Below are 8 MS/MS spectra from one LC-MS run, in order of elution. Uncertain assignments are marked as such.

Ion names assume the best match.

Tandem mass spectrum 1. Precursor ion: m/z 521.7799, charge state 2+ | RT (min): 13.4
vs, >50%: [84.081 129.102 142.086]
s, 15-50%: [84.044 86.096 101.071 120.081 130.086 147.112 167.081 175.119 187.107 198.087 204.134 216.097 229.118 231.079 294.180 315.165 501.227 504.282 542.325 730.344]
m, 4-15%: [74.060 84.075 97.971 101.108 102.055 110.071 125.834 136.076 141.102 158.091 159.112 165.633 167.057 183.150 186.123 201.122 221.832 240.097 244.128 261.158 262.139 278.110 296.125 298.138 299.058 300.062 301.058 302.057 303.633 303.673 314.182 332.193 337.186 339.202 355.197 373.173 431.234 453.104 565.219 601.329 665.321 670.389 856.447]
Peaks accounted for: {"y1 +K": 147.112, "y2 +G": 204.134, "y3 +Q": 332.193, "y5 +PI": 542.325, "y7 +GA": 670.389, "y9 +GE": 856.447, "b2 +K[Carboxymethyl]G": 244.128, "b3 +E": 373.173, "b5 +GA": 501.227, "y1-H2O": 129.102, "y1-NH3": 130.086, "y2-H2O": 186.123, "y2-NH3": 187.107, "y3-H2O": 314.182, "y3-NH3": 315.165, "a1": 159.112, "internal-PIQ": 339.202, "imm E-H2O": 84.044, "imm K-NH3": 84.081, "imm L/I": 86.096, "imm Q": 101.071, "imm K": 101.108, "imm E": 102.055}
Peptide call: K[Carboxymethyl]GEGAPIQGK
Estimated confidence: 75%
Alternative assignments: nothing close
Neutral mass: 1041.545 Da

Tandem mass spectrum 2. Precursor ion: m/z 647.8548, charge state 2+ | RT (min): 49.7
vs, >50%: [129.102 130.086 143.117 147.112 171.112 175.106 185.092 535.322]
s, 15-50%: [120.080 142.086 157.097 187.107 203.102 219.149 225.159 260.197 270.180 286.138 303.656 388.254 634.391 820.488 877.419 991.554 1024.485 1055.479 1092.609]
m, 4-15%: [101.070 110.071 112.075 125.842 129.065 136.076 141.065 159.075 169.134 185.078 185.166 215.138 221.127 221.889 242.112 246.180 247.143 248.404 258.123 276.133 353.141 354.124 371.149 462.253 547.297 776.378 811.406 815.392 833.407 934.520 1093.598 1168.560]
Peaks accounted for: {"y1 +K": 147.112, "y2 +L": 260.197, "y4 +GA": 388.254, "y5 +F": 535.322, "y6 +V": 634.391, "y7 +K[Carboxymethyl]": 820.488, "y9 +GN": 991.554, "y10 +T": 1092.609, "b2 +TT": 203.102, "y1-H2O": 129.102, "y1-NH3": 130.086, "b2-H2O": 185.092, "b3-H2O": 286.138, "a2": 175.106, "internal-GA-CO": 101.070, "internal-GA": 129.065, "internal-TG-H2O": 141.065, "internal-TG": 159.075, "internal-VF-CO": 219.149, "internal-VF": 247.143, "internal-FGA": 276.133, "imm F": 120.080}
Peptide call: TTTGNK[Carboxymethyl]VFGALK
Estimated confidence: 75%
Alternative assignments: nothing close
Neutral mass: 1293.695 Da

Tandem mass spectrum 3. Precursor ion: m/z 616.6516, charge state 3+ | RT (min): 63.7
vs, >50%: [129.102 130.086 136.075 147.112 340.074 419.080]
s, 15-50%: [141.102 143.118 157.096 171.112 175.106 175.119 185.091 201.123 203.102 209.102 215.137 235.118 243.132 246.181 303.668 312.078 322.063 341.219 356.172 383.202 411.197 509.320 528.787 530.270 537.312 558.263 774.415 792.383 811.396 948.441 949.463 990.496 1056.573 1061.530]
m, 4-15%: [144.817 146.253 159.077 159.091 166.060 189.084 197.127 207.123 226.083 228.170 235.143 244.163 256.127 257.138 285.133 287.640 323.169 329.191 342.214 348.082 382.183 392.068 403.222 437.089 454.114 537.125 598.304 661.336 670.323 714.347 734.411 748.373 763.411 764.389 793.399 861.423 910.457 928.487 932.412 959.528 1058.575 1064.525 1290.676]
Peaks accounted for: {"y1 +K": 147.112, "y2 +V": 246.181, "y8": 959.528, "y9 +P": 1056.573, "y9++": 528.787, "y11 +PH": 1290.676, "b2 +TT": 203.102, "b4 +AH": 411.197, "b5 +F": 558.263, "b7 +PH": 792.383, "y1-H2O": 129.102, "y1-NH3": 130.086, "y2-H2O": 228.170, "b2-H2O": 185.091, "b3-H2O": 256.127, "a2": 175.106, "a4": 383.202, "a5": 530.270, "internal-AHF": 356.172, "internal-HFP": 382.183, "internal-PQ[Deamidated]C[Carbamidomethyl]TLL": 714.347}
Peptide call: TTAHFPHPPQ[Deamidated]C[Carbamidomethyl]TLLVK
Estimated confidence: 40%
Alternative assignments: nothing close
Neutral mass: 1846.933 Da

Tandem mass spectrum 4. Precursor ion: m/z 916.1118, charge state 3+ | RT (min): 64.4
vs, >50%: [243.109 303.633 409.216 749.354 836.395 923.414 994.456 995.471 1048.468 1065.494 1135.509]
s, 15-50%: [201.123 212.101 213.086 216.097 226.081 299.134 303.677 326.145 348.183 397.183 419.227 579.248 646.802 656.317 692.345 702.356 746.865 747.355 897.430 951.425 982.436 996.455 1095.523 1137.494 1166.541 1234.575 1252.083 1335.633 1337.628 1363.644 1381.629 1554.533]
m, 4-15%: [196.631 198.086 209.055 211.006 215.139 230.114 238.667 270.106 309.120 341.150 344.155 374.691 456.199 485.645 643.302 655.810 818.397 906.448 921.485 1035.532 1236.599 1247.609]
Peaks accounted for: {"y3 +AYR": 409.216, "y6 +PQD": 749.354, "y7 +S": 836.395, "y8 +S": 923.414, "y9 +A": 994.456, "y10 +A": 1065.494, "y11 +T": 1166.541, "y13 +SQ": 1381.629, "b2 +NQ": 243.109, "b3 +T": 344.155, "b6 +ALD": 643.302, "y10-NH3": 1048.468, "b2-NH3": 226.081, "b3-H2O": 326.145, "b4-H2O": 397.183, "b12-NH3": 1247.609, "internal-SQ-H2O": 198.086, "internal-TV": 201.123, "internal-QT-H2O": 212.101, "internal-SQ": 216.097, "internal-QT": 230.114}
Peptide call: NQTALDALHAQTVSQTAASSPQDAYR as its M+2 isotope
Estimated confidence: 90%
Alternative assignments: nothing close
Calculated monoisotopic mass: 2743.3161 Da; Cleavages seen: 11 of 25; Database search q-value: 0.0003; Source protein: Histone-lysine N-methyltransferase, H3 lysine-79 specific (DOT1L, Q8TEK3); Neutral mass: 2745.314 Da (M+2 peak); Residues whose order the peaks leave open: N1-Q2, A4-D6, A7-V13, S14-Q15, P21-D23, A24-R26

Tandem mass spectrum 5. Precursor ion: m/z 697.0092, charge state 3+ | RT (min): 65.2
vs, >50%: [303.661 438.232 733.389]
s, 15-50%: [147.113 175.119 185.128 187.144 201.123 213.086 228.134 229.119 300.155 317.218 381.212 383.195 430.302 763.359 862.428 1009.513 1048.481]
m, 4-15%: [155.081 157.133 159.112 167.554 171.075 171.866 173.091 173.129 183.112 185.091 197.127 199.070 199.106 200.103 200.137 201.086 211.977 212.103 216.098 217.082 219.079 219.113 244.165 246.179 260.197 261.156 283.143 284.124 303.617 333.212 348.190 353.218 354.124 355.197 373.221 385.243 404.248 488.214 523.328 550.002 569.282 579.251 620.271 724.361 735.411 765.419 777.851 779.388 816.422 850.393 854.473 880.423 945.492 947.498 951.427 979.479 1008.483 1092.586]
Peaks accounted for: {"y1 +K": 147.113, "y2 +V": 246.179, "y3 +S": 333.212, "y4 +A": 404.248, "y7 +PTM": 733.389, "y8 +M[Oxidation]": 880.423, "y10 +GA": 1008.483, "b7": 763.359, "b8 +V": 862.428, "b11++ +FAG": 569.282, "y8-CH4SO": 816.422, "internal-AGA": 200.103, "internal-PDA": 284.124, "internal-PTMAS": 488.214}
Peptide call: YSTKPDAVFAGAM[Oxidation]PTMASVK as its M+1 isotope
Estimated confidence: 99%
Alternative assignments: nothing close
Calculated monoisotopic mass: 2087.0067 Da; Cleavages seen: 10 of 19; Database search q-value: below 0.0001; Source protein: Protein C-mannosyl-transferase DPY19L1 (DPY19L1, Q2PZI1); Neutral mass: 2088.006 Da (M+1 peak); Residues whose order the peaks leave open: Y1-A7, F9-A10, P14-M16

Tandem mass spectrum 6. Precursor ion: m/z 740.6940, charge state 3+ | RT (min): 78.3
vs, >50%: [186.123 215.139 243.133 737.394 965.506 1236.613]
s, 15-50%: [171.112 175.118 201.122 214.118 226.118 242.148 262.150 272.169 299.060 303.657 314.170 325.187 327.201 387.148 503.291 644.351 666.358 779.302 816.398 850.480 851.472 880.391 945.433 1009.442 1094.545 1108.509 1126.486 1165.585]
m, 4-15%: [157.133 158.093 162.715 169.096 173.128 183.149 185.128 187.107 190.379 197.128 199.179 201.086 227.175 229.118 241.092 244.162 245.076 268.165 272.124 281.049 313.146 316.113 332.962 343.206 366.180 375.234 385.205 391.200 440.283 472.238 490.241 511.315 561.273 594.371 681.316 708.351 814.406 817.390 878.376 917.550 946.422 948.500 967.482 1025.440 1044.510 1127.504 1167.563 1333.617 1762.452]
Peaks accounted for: {"y1 +R": 175.118, "y2 +P": 272.169, "y3 +A": 343.206, "y4 +M[Oxidation]": 490.241, "y5 +A": 561.273, "y6 +F": 708.351, "y8 +GD": 880.391, "y9 +E": 1009.442, "y10 +V": 1108.509, "y12 +PQ": 1333.617, "b2 +NV": 214.118, "b3 +L": 327.201, "b4 +L": 440.283, "b5 +A": 511.315, "y1-NH3": 158.093, "y6-CH4SO": 644.351, "y8-CH4SO": 816.398, "y9-CH4SO": 945.433, "y20-NH3++": 1044.510, "b10-H2O": 965.506, "b11-NH3": 1094.545, "a2": 186.123, "internal-SSP": 272.124, "internal-SPQ": 313.146, "internal-PQV": 325.187}
Peptide call: NVLLANSSSPQVEGDFAM[Oxidation]APR as its M+1 isotope
Estimated confidence: 90%
Alternative assignments: NVLLAN[Deamidated]SSSPQVEGDFAM[Oxidation]APR (5%)
The 1 Da shift has two readings: isotope or deamidation.
Calculated monoisotopic mass: 2218.0688 Da; Cleavages seen: 14 of 20; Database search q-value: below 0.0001; Source protein: Protein angel homolog 1 (ANGEL1, Q9UNK9); Neutral mass: 2219.060 Da (M+1 peak); Residues whose order the peaks leave open: N1-V2, N6-S9, P10-Q11, G14-D15

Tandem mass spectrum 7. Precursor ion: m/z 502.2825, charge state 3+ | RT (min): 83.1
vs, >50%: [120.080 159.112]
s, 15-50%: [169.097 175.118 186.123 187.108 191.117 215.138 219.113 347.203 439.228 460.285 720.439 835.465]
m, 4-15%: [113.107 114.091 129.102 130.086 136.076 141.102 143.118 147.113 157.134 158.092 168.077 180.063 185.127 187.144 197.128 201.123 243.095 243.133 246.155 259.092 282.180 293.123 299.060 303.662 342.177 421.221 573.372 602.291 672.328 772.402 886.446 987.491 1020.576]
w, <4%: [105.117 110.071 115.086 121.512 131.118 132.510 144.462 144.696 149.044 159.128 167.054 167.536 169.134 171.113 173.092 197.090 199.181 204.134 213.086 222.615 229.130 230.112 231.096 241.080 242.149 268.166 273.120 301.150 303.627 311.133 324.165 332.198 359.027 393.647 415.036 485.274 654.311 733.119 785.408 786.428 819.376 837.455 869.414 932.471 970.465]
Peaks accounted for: {"y1 +R": 175.118, "y2 +A": 246.155, "y3 +T": 347.203, "y4 +L": 460.285, "y5 +L": 573.372, "y6 +F": 720.439, "y7 +D": 835.465, "y8 +K[Carbamidomethyl]": 1020.576, "b2 +IE": 243.133, "b6": 785.408, "b7 +F": 932.471, "y1-NH3": 158.092, "y2-NH3": 229.130, "a2": 215.138, "imm F": 120.080}
Peptide call: IEEIK[Carbamidomethyl]DFLLTAR
Estimated confidence: 75%
Alternative assignments: nothing close
Neutral mass: 1503.826 Da

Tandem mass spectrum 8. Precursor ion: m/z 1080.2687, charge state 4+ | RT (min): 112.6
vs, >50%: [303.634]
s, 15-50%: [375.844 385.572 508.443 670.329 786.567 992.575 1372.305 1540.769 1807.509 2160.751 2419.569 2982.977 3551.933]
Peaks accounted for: none
Peptide call: M[Oxidation]SRFGVFIIGVLFFMSVC[Carbamidomethyl]DVLRTEEHSHDENHVHEK
Estimated confidence: 25%
Alternative assignments: nothing close
Neutral mass: 4317.046 Da

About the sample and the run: The study covers Caenorhabditis elegans and Homo sapiens. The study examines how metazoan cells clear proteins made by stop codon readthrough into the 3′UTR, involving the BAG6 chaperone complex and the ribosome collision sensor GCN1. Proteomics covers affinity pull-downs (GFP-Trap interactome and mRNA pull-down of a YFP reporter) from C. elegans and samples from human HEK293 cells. Digestion enzyme: trypsin. Spectra were acquired by HCD fragmentation; the instrument was Q Exactive HF.